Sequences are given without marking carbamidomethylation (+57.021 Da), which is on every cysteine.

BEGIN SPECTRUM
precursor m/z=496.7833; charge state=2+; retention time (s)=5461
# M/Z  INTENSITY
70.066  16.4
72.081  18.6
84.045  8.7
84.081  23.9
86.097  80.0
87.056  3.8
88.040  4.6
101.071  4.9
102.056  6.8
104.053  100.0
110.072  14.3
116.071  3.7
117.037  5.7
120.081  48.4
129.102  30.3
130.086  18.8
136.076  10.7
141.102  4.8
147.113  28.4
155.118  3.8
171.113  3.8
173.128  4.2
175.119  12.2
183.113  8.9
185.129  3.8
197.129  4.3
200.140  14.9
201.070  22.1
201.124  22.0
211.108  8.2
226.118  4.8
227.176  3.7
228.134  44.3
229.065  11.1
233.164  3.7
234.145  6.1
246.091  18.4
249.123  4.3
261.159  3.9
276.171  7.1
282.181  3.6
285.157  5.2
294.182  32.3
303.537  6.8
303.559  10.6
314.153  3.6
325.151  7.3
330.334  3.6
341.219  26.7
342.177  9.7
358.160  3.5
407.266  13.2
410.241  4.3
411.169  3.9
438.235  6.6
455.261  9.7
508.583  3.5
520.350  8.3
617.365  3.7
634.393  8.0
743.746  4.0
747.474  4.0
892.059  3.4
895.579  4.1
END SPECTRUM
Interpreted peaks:
  147.113 y1 +K
  294.182 y2 +F
  407.266 y3 +I
  520.350 y4 +L
  634.393 y5 +N
  747.474 y6 +L
  246.091 b2 +MN
  129.102 y1-H2O
  130.086 y1-NH3
  276.171 y2-H2O
  617.365 y5-NH3
  229.065 b2-NH3
  200.140 NL-CO internal
  227.176 LI internal
  228.134 NL internal
  233.164 IF-CO internal
  261.159 IF internal
  341.219 LNL internal
  342.177 NLN internal
  455.261 NLNL internal
  84.081 immonium K-NH3
  86.097 immonium L/I
  87.056 immonium N
  104.053 immonium M
  120.081 immonium F
Match: MNLNLIFK
Confidence in the match: 99%
Modified residues: none | Monoisotopic mass: 991.5525 Da | Precursor error: -0.4 ppm | Backbone bonds with an ion: 6 of 7 | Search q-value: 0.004 | Precursor neutral mass: 991.552 Da | Order taken from the database: M1-N2

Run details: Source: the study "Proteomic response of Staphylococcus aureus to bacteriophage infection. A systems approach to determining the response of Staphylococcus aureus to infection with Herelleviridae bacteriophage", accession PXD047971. Taxonomy: Staphylococcus aureus. Enzymatic digestion was performed using trypsin. Instrument: Q Exactive HF.